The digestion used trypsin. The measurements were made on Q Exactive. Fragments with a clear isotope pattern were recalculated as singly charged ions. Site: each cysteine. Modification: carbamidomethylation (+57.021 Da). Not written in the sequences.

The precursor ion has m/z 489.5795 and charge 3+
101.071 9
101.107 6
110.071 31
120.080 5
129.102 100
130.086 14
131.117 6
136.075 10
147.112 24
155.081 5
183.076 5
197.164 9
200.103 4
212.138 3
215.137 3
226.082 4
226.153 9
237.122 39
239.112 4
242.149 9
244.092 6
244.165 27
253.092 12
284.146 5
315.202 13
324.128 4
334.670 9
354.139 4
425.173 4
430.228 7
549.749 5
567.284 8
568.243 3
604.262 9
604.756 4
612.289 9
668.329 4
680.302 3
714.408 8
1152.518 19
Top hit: KLQAQDDTHDAPK
ID confidence: 99%
Bond coverage: 6 of 12
Neutral mass: 1465.717 Da
Order not fixed by the main ion series: K1-D7
Marked peaks:
101.071 9 Imm-Q
101.107 6 a1
110.071 31 Imm-H
120.080 5 n/a
129.102 100 y1-H2O
130.086 14 y1-NH3
131.117 6 n/a
136.075 10 n/a
147.112 24 y1
155.081 5 n/a
183.076 5 n/a
197.164 9 n/a
200.103 4 internal QA
212.138 3 b4-H2O²⁺
215.137 3 n/a
226.082 4 n/a
226.153 9 y2-H2O
237.122 39 n/a
239.112 4 internal TH
242.149 9 internal LQ
244.092 6 internal QD
244.165 27 y2
253.092 12 internal HD
284.146 5 y5²⁺
315.202 13 y3
324.128 4 internal HDA
334.670 9 y6²⁺
354.139 4 internal DTH
425.173 4 internal THDA
430.228 7 y4
549.749 5 n/a
567.284 8 y5
568.243 3 n/a
604.262 9 y11-H2O²⁺
604.756 4 y11-NH3²⁺
612.289 9 b11²⁺
668.329 4 y6
680.302 3 n/a
714.408 8 n/a
1152.518 19 b10